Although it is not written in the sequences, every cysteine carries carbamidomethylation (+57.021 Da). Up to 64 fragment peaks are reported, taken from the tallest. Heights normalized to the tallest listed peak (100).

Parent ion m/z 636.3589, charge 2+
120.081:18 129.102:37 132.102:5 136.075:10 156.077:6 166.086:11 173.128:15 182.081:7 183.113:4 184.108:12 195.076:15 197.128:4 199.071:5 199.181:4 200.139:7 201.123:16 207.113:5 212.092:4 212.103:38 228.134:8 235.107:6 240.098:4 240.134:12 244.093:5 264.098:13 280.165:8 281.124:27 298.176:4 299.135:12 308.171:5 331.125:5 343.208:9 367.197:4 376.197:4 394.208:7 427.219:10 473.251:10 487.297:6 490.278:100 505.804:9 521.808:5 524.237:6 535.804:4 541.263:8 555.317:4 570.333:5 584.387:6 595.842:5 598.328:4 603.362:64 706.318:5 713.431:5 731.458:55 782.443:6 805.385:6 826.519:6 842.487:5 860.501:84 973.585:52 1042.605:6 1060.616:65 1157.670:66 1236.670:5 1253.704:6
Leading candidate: NPSLEKLPARF
Assignment confidence: 0.99
Elemental formula: C58H94N16O16 | Neutral mass: 1270.703 Da | Order not fixed by the main ion series: P8-R10
Peak assignments: immonium F 120.081, y1 166.086, SL-CO internal 173.128, SL-H2O internal 183.113, a2 184.108, b2-NH3 195.076, SL internal 201.123, b2 212.103, PSL-H2O internal 280.165, b3-H2O 281.124, PSL internal 298.176, b3 299.135, y3-NH3 376.197, b4-H2O 394.208, PSLE internal 427.219, y4-NH3 473.251, y8^2+ 487.297, y4 490.278, y9-H2O^2+ 521.808, b5-NH3 524.237, b5 541.263, PSLEK internal 555.317, y10-H2O^2+ 570.333, y5 603.362, y6 731.458, b7 782.443, y7-H2O 842.487, y7 860.501, y8 973.585, y9-H2O 1042.605, y9 1060.616, y10 1157.670

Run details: The sample was prepared from Caenorhabditis elegans. Sample details: strain: syp-4::ha(ie29); gfp::cosa-1(meIs8); genotype: HA-tagged SYP-4, GFP-tagged COSA-1; material: meiotic nuclei from germline; time: young adult (48 hours after L1); medium: peptone-enriched nematode growth medium with E. coli OP50; treatment: bait: anti-HA antibody (SYP-4::HA); extract: anti-HA immunoprecipitation, in-gel digestion. Digestion enzyme: chymotrypsin.